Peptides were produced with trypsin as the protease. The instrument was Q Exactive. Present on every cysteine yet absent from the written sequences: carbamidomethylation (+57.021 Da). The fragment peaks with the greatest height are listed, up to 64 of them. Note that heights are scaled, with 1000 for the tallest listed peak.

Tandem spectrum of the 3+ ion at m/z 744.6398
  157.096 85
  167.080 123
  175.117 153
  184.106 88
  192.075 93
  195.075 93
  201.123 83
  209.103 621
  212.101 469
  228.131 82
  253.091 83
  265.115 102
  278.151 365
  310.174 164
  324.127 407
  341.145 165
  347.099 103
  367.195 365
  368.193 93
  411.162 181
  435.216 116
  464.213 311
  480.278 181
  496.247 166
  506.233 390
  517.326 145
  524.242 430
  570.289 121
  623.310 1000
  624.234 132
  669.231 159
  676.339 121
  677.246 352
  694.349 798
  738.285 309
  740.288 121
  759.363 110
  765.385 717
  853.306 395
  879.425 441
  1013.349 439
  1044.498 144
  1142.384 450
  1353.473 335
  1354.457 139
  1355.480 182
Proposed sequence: AHDSLVAANPNECDNCGEMK
Chance of being right: 99%
Modified residues: only the fixed ones; Chemical formula: C87H138N28O35S3; Theoretical neutral mass: 2230.9042 Da; Error: -2.9 ppm; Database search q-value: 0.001; Precursor neutral mass: 2230.898 Da
Ion assignments: b6 623.310 | b7 694.349 | b8 765.385 | b2 209.103 | internal NP 212.101 | y9 1142.384 | b9 879.425 | y8 1013.349 | b5 524.242 | b3 324.127 | y7 853.306 | b5-H2O 506.233 | y2 278.151 | y11++ 677.246 | y11 1353.473 | y4 464.213 | y6 738.285 | b4 411.162 | a5 496.247 | internal PNE 341.145 | y5 624.234 | b7-H2O 676.339 | internal CGE 347.099 | internal NP-CO 184.106 | internal SL 201.123 | internal HD 253.091